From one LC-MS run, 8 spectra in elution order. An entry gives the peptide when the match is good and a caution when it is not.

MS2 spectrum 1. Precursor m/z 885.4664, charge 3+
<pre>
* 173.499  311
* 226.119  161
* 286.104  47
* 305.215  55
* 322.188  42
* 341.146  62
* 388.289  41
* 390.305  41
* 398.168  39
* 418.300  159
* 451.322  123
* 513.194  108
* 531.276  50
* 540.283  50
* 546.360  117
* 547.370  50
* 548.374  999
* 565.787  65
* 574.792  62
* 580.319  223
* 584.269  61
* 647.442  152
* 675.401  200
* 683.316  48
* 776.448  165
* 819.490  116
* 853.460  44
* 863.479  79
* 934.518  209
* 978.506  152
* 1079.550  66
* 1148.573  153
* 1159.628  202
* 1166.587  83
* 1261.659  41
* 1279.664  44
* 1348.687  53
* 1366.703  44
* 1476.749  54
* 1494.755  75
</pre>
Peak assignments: 451.322 = y1, 548.374 = y2, 647.442 = y3, 819.490 = y5, 934.518 = y6, 1159.628 = y8, 580.319 = y8++, 418.300 = b1, 546.360 = b2, 675.401 = b3, 776.448 = b4, 863.479 = b5, 978.506 = b6, 1079.550 = b7, 1166.587 = b8, 1279.664 = b9, 1366.703 = b10, 1494.755 = b11, 1148.573 = b8-H2O, 1261.659 = b9-H2O, 1348.687 = b10-H2O, 1476.749 = b11-H2O, 390.305 = a1, 226.119 = internal-QP, 341.146 = internal-PQN(deam), 398.168 = internal-PQN(deam)G, 513.194 = internal-PQN(deam)GD, 305.215 = tag ion
Proposed sequence: (tmtpro)-LQETSDTSLSQPQN(deam)GDVPK(tmtpro) selected as M+1
ID confidence: probable, 90%
Formula: C100[13C]14H187N25[15N]4O42 | Explained intensity: 82% | From protein: ATP-dependent RNA helicase DDX18 (Ddx18, Q8K363) | Order not shown by the fragments: P12-Q13, G15-D16

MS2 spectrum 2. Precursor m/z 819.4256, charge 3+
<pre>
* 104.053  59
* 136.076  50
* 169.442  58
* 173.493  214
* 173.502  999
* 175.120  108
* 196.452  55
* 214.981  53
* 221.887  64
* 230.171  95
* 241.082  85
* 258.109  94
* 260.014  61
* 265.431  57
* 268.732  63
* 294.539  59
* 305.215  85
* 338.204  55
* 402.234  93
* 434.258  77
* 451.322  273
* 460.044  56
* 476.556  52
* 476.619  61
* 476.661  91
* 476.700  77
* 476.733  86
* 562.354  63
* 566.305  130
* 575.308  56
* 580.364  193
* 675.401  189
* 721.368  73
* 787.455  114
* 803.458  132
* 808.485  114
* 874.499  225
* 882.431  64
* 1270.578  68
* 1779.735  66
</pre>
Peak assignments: 451.322 = y1, 580.364 = y2, 434.258 = b1, 675.401 = b3, 803.458 = b4, 874.499 = b5, 562.354 = y2-H2O, 882.431 = y13-H2O++, 258.109 = internal-EAG, 104.053 = imm. M, 305.215 = tag ion
Proposed sequence: (tmtpro)-Q(deam)LQQAQEAGMEEEVEK(tmtpro)
ID confidence: probable, 90%
Formula: C91[13C]14H172N22[15N]4O38S | Explained intensity: 31% | From protein: Flap endonuclease 1 (Fen1, P39749) | Order not shown by the fragments: L2-Q3, Q6-V14

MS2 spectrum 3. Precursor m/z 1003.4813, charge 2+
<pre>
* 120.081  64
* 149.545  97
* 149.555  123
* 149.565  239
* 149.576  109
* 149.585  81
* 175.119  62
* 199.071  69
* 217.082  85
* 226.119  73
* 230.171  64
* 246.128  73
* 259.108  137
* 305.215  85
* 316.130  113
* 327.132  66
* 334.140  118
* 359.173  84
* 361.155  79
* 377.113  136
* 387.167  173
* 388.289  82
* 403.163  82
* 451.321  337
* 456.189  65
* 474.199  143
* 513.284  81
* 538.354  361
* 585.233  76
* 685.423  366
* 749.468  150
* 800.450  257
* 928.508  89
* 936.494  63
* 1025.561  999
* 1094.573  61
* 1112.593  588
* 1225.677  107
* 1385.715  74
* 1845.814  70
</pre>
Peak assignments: 451.321 = y1, 538.354 = y2, 685.423 = y3, 800.450 = y4, 928.508 = y5, 1025.561 = y6, 1112.593 = y7, 1225.677 = y8, 1385.715 = y9, 334.140 = b3, 1094.573 = y7-H2O, 259.108 = b2-H2O, 316.130 = b3-H2O, 387.167 = b4-H2O, 474.199 = b5-H2O, 199.071 = internal-SE-H2O, 217.082 = internal-SE, 226.119 = internal-PQ, 361.155 = internal-C(cam)IS, 377.113 = internal-SEC(cam), 403.163 = internal-EC(cam)I, 120.081 = imm. F, 305.215 = tag ion
Proposed sequence: EFGASEC(cam)ISPQDFSK(tmtpro)
ID confidence: confident, 99%
Formula: C81[13C]7H133N19[15N]2O30S | Explained intensity: 74% | From protein: Alcohol dehydrogenase class-3 (Adh5, P28474) | Order not shown by the fragments: E1-G3, A4-E6

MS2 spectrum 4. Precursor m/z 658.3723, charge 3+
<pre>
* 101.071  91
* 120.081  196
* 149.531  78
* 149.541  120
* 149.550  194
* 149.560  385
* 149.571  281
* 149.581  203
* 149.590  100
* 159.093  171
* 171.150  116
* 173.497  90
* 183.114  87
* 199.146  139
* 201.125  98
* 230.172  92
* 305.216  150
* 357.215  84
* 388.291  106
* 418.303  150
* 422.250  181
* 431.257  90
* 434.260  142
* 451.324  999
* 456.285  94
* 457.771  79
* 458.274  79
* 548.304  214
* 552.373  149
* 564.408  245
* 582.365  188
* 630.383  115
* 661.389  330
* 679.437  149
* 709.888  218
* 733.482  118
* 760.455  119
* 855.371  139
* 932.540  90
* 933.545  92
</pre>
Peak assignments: 451.324 = y1, 582.365 = y2, 548.304 = b2, 661.389 = b3, 760.455 = b4, 932.540 = b6, 101.071 = imm. Q, 305.216 = tag ion, 933.545 = b6 isotope
Proposed sequence: (tmtpro)-DQLVTAVETQ(deam)MK(tmtpro) selected as M+1
ID confidence: possible, 45%
Runners-up: (tmtpro)-DQLVTAVETQMK(tmtpro) selected as M+2 [possible, 40%]
From protein: Kinesin-like protein KIF20B (Kif20b, Q80WE4)

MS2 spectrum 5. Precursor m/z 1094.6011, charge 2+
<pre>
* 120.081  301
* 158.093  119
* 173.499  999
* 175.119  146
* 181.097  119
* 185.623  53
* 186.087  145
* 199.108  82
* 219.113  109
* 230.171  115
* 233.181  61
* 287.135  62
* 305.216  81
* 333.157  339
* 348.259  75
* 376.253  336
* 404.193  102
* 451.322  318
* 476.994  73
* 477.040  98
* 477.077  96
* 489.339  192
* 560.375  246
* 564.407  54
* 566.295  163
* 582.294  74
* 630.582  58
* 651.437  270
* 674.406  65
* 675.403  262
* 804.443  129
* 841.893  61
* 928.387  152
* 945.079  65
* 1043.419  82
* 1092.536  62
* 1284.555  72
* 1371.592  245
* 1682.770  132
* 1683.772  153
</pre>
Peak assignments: 451.322 = y1, 564.407 = y2, 651.437 = y3, 376.253 = b1, 489.339 = b2, 560.375 = b3, 675.403 = b4, 804.443 = b5, 1092.536 = b7, 348.259 = a1, 333.157 = internal-ANF, 120.081 = imm. F, 305.216 = tag ion
Proposed sequence: (tmtpro)-AIAN(deam)EC(cam)QANFISIK(tmtpro)
ID confidence: confident, 99%
Formula: C84[13C]14H160N20[15N]4O29S | Explained intensity: 42% | From protein: Transitional endoplasmic reticulum ATPase (Vcp, Q01853) | Order not shown by the fragments: C6-Q7, A8-I11

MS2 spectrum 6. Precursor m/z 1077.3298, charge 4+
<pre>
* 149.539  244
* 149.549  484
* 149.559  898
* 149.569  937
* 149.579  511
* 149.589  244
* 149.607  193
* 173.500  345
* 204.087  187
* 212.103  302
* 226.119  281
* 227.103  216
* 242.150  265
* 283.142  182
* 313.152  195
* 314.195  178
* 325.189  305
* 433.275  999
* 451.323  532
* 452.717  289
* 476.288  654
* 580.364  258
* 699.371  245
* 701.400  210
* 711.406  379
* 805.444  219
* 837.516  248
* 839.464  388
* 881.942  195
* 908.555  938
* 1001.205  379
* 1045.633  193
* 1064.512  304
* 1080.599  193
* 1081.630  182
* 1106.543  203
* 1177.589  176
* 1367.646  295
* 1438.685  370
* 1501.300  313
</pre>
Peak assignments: 451.323 = y1, 580.364 = y2, 711.406 = y3, 839.464 = y4, 1080.599 = y6, 433.275 = b1, 837.516 = b5, 908.555 = b6, 283.142 = internal-PQG, 313.152 = internal-PQS, 476.288 = internal-PPPLA
Proposed sequence: (tmtpro)-QPPPLAPQSPQGGVLGGGSSNQQQQIQLQQLQMEK(tmtpro) selected as M+1
ID confidence: possible, 50%

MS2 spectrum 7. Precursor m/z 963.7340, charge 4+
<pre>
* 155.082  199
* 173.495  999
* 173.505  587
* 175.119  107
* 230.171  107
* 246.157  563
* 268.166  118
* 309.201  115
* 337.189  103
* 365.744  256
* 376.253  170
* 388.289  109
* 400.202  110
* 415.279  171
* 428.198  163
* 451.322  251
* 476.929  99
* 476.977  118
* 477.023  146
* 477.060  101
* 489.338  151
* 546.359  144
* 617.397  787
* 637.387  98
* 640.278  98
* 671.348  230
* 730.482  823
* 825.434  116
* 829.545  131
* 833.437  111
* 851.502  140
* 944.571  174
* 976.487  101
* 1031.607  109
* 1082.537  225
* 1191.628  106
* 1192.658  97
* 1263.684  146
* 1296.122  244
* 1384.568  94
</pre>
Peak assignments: 175.119 = y1, 246.157 = y2, 671.348 = y6, 825.434 = y12++, 376.253 = b1, 489.338 = b2, 546.359 = b3, 617.397 = b4, 730.482 = b5, 829.545 = b6, 944.571 = b7, 1031.607 = b8, 1191.628 = b9, 155.082 = internal-PG, 268.166 = internal-PGL, 428.198 = internal-PGLC(cam), 640.278 = internal-PGLC(cam)PD
Proposed sequence: (tmtpro)-ALGALVDSC(cam)APGLC(cam)PDWDSWDASK(tmtpro)PVNN(deam)AR
ID confidence: probable, 85%
Formula: C155[13C]14H261N41[15N]4O53S2 | Explained intensity: 48% | From protein: Filamin-A (Flna, Q8BTM8) | Order not shown by the fragments: A10-D18, S19-K24, P25-N28

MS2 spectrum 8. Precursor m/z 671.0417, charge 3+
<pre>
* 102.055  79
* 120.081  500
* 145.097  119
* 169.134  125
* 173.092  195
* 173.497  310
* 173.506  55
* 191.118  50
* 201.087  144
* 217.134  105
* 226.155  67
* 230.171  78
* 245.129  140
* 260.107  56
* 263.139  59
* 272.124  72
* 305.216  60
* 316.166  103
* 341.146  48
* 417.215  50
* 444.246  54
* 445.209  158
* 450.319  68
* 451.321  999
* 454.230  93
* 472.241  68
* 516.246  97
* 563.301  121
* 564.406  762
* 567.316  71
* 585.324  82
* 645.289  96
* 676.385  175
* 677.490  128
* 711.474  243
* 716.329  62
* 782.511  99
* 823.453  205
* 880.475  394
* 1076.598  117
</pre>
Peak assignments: 451.321 = y1, 564.406 = y2, 711.474 = y3, 782.511 = y4, 173.092 = b2, 472.241 = b5, 585.324 = b6, 341.146 = b4-H2O, 454.230 = b5-H2O, 567.316 = b6-H2O, 145.097 = a2, 444.246 = a5, 201.087 = internal-AE, 217.134 = internal-PF-CO, 245.129 = internal-PF, 272.124 = internal-AEA, 316.166 = internal-PFA, 445.209 = internal-PFAE, 516.246 = internal-PFAEA, 645.289 = internal-PFAEAE, 102.055 = imm. E, 120.081 = imm. F, 305.216 = tag ion
Proposed sequence: TAEGLLPFAEAEAFLK(tmtpro)
ID confidence: probable, 90%
Formula: C88[13C]7H148N18[15N]2O27 | Explained intensity: 67% | From protein: MAP7 domain-containing protein 1 (Map7d1, A2AJI0) | Order not shown by the fragments: T1-A2, E3-L5, P7-E12

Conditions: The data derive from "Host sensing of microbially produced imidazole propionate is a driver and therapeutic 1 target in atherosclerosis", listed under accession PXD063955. Species: Mus musculus. The protease used was trypsin. Acquisition: HCD on Orbitrap Fusion.